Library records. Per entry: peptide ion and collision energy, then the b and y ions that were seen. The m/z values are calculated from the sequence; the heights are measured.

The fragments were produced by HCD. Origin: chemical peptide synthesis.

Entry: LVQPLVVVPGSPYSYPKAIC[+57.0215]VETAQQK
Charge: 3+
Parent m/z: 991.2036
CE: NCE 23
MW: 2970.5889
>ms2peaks
1372.725 [0.08] (y12)
1316.196 [0.35] (y24^2)
1267.670 [0.03] (y23^2)
1211.128 [0.10] (y22^2)
1161.594 [0.36] (y21^2)
1147.578 [0.01] (y10)
1112.059 [0.29] (y20^2)
1076.541 [0.01] (y9)
1062.525 [1.00] (y19^2)
1013.999 [0.03] (y18^2)
963.456 [0.04] (y8)
941.972 [0.05] (y16^2)
848.560 [0.09] (b8)
749.492 [0.16] (b7)
704.357 [0.01] (y6)
686.866 [0.03] (y12^2)
650.424 [0.26] (b6)
575.315 [0.04] (y5)
551.355 [0.12] (b5)
474.267 [0.01] (y4)
438.271 [0.06] (b4)
403.230 [0.01] (y3)
341.218 [0.68] (b3)
275.171 [0.03] (y2)
213.160 [0.29] (b2)

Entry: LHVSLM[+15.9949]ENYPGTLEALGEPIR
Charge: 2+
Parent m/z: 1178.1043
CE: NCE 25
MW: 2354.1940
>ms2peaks
1415.753 [0.12] (y13)
1252.690 [1.00] (y12)
1103.519 [0.62] (b9)
940.456 [0.25] (b8)
826.413 [0.12] (b7)
697.370 [0.12] (b6)
571.320 [0.25] (y5)
385.256 [0.25] (y3)
350.219 [0.38] (b3)
251.150 [0.38] (b2)

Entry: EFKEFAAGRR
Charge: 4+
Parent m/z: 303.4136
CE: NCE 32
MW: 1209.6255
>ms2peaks
677.384 [0.01] (y6)
530.316 [0.06] (y5)
467.764 [0.05] (y8^2)
459.279 [0.10] (y4)
405.213 [0.03] (b3)
403.717 [0.16] (y7^2)
388.242 [0.09] (y3)
339.196 [0.22] (y6^2)
277.118 [0.01] (b2)
265.662 [1.00] (y5^2)
230.143 [0.64] (y4^2)
194.624 [0.06] (y3^2)
175.119 [0.56] (y1)

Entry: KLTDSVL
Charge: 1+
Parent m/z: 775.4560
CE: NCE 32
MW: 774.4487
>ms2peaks
644.361 [1.00] (b6)
545.293 [0.39] (b5)
534.277 [0.10] (y5)
458.261 [0.83] (b4)
343.234 [0.39] (b3)
242.186 [0.30] (b2)
231.170 [0.07] (y2)

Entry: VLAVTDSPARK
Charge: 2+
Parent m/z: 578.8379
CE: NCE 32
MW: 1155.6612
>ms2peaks
1057.600 [0.04] (y10)
944.516 [0.80] (y9)
873.479 [0.40] (y8)
774.410 [1.00] (y7)
673.363 [0.29] (y6)
599.340 [0.01] (b6)
558.336 [0.49] (y5)
529.304 [0.19] (y10^2)
484.313 [0.01] (b5)
472.762 [0.30] (y9^2)
471.304 [0.15] (y4)
437.243 [0.15] (y8^2)
387.709 [0.12] (y7^2)
383.265 [0.06] (b4)
337.185 [0.01] (y6^2)
284.197 [0.71] (b3)
279.672 [0.02] (y5^2)
213.160 [0.74] (b2)
147.113 [0.02] (y1)